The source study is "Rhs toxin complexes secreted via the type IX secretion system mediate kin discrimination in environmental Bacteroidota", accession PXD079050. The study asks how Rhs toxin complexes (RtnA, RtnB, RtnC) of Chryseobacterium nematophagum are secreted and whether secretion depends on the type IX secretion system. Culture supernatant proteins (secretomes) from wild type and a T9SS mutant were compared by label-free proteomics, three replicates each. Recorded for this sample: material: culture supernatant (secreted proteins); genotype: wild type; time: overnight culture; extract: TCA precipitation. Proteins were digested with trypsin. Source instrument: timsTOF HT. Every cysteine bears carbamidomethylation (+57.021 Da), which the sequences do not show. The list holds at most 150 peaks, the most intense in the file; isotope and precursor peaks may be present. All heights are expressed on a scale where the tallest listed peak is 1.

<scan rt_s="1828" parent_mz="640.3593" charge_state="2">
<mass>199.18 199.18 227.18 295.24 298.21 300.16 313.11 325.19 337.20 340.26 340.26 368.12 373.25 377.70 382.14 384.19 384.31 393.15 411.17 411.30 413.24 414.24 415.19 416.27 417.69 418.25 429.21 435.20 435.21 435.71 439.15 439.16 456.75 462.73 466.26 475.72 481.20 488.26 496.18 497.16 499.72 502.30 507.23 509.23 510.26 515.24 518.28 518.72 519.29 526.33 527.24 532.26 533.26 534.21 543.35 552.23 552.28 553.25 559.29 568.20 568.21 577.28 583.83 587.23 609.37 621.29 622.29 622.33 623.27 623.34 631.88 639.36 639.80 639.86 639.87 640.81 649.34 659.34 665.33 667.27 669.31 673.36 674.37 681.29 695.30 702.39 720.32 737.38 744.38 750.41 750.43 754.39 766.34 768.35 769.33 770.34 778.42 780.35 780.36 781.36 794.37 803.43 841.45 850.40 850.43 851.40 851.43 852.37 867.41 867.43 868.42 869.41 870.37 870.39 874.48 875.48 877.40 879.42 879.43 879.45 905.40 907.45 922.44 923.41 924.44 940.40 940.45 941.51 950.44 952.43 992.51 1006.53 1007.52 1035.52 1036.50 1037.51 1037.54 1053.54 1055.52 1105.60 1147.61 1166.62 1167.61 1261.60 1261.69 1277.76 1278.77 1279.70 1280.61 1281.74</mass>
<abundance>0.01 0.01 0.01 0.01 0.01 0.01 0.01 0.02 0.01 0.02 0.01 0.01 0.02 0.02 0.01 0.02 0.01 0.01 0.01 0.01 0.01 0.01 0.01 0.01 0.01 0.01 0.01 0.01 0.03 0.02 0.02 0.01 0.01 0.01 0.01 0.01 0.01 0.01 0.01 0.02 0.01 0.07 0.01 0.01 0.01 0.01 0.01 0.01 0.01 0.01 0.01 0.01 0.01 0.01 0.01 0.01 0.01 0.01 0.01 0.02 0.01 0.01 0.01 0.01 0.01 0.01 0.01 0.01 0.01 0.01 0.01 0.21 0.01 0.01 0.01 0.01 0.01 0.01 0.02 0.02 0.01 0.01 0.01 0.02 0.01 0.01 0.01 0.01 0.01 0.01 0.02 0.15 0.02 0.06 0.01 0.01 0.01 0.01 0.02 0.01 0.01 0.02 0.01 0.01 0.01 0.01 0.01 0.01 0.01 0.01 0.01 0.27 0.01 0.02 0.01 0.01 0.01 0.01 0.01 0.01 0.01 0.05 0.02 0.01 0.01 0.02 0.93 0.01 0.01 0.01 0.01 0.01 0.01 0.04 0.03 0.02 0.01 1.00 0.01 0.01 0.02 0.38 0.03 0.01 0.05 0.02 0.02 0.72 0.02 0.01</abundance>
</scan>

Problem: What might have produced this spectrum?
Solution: ILIADDHEVVR (confidence 99%)

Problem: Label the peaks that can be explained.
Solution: 199.18 -> a2 | 227.18 -> b2 | 300.16 -> internal-IAD | 340.26 -> b3 | 373.25 -> y3 | 377.70 -> y6++ | 382.14 -> internal-DHE | 411.30 -> b4 | 435.21 -> y7++ | 435.71 -> y7++ isotope | 497.16 -> internal-DDHE | 502.30 -> y4 | 526.33 -> b5 | 622.33 -> y5-NH3 | 623.34 -> b6-H2O | 750.41 -> a7 | 754.39 -> y6 | 778.42 -> b7 | 852.37 -> y7-NH3 | 869.41 -> y7 | 907.45 -> b8 | 922.44 -> y8-H2O | 923.41 -> y8-NH3 | 940.45 -> y8 | 1006.53 -> b9 | 1035.52 -> y9-H2O | 1036.50 -> y9-NH3 | 1037.51 -> y9-NH3 isotope | 1053.54 -> y9 | 1105.60 -> b10 | 1166.62 -> y10 | 1279.70 -> parent
Probable co-eluting peptide: LEYATTLQNAR (2+, m/z 640.34): 488.26 -> y4 | 702.39 -> y6 | 874.48 -> y8 | 1037.54 -> y9